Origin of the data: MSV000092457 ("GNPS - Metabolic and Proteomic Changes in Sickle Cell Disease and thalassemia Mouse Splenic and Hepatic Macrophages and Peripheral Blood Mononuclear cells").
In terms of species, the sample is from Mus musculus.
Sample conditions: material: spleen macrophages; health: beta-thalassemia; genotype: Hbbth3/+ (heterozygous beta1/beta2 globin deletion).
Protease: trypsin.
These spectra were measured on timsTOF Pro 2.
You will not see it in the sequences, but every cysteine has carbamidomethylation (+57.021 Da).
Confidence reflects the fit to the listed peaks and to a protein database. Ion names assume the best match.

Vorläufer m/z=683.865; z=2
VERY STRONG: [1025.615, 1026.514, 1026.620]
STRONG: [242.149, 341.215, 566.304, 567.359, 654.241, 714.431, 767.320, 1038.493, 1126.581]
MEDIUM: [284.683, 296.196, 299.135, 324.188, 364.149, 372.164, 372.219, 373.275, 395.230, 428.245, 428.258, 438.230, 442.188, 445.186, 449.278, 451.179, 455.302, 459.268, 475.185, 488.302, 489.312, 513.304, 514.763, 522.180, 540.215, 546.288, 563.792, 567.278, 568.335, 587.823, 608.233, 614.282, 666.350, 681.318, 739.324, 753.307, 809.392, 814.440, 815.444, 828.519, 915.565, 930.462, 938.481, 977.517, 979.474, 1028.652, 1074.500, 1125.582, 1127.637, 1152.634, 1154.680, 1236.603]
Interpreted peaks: 373.275 y3 +IIK, 488.302 y4 +D, 814.440 y6 +YY, 1026.514 y8 +PD, 1125.582 y9 +V, 242.149 b2 +IQ, 341.215 b3 +V, 1236.603 y10-NH3, 324.188 b3-NH3, 654.241 int. PDYYD, 767.320 int. PDYYDI
Peptide: IQVPDYYDIIK (prob. 0.99)
Mods: none
Elemental formula: C65H99N13O19
Monoisotopic mass: 1365.7180 Da
Protein: Bromodomain adjacent to zinc finger domain protein 1A (Baz1a, O88379)
Neutral mass: 1365.715 Da
Residues the ladder does not order: I1-Q2, P4-D5, I9-K11